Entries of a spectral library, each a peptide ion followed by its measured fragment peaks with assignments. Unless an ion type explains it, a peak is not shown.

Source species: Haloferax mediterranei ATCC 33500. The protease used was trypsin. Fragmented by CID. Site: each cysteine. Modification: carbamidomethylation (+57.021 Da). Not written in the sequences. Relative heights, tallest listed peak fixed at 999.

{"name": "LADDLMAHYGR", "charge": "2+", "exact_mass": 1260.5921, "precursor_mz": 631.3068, "mz": [86.096, 104.052, 110.071, 157.133, 185.126, 232.141, 316.164, 395.203, 415.179, 532.259, 539.245, 603.295, 622.789, 734.335, 867.398, 1077.462, 1148.509], "intensity": [631, 264, 467, 613, 891, 232, 310, 270, 710, 601, 748, 999, 393, 431, 200, 249, 146], "annotation": ["imm L/I", "imm M", "imm H", "a2", "b2", "y2", "internal LMA", "y3", "b4", "y4", "y9^2", "y5", "parent-NH3^2", "y6", "b8", "y9", "y10"]}
Conf.: firm

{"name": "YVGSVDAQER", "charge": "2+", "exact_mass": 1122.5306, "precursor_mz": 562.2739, "mz": [72.080, 136.075, 175.118, 235.144, 263.137, 320.158, 389.182, 407.185, 432.218, 480.742, 503.261, 506.252, 553.270, 618.282, 621.297, 717.344, 804.372, 844.378, 861.402, 960.478], "intensity": [94, 464, 14, 999, 275, 59, 17, 29, 15, 25, 66, 20, 23, 82, 21, 75, 26, 11, 802, 44], "annotation": ["imm V", "imm Y", "y1", "a2", "b2", "b3", "b4-H2O", "b4", "y3", "y9^2", "y4", "b5", "parent-H2O^2", "y5", "b6", "y6", "y7", "y8-NH3", "y8", "y9"]}
Conf.: firm